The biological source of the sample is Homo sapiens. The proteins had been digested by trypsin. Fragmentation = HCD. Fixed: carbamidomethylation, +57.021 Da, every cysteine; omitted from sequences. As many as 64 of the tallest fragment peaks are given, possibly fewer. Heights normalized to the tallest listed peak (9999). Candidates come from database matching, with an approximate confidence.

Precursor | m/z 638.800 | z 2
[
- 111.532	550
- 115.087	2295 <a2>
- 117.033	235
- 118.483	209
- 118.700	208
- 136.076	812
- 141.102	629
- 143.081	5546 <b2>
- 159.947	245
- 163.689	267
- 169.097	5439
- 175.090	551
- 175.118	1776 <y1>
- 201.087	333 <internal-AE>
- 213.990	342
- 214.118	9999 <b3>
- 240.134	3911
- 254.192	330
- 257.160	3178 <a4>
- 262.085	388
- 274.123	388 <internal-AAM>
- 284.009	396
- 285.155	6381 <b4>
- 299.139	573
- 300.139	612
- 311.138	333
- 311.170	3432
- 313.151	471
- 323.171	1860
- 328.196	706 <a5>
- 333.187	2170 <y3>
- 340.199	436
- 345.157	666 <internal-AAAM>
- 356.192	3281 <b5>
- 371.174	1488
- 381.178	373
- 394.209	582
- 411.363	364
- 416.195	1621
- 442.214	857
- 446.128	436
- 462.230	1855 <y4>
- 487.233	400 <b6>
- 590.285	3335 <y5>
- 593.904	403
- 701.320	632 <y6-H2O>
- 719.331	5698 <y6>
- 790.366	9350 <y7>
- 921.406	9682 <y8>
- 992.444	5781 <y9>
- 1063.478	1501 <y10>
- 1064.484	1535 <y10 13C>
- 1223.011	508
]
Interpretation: AAAAAMAEQESAR
Est. probability: 0.99
Modifications: none; Molecular formula: C50H85N17O20S; Calculated mass: 1275.5877 Da; Share of listed intensity explained: 73%; Backbone bonds with an ion: 10 of 12; Protein match: Golgi to ER traffic protein 4 homolog (GET4, Q7L5D6); Position in protein: 2-14; Protein's organism: Homo sapiens; Precursor neutral mass: 1275.585 Da; Order taken from the database: S11-A12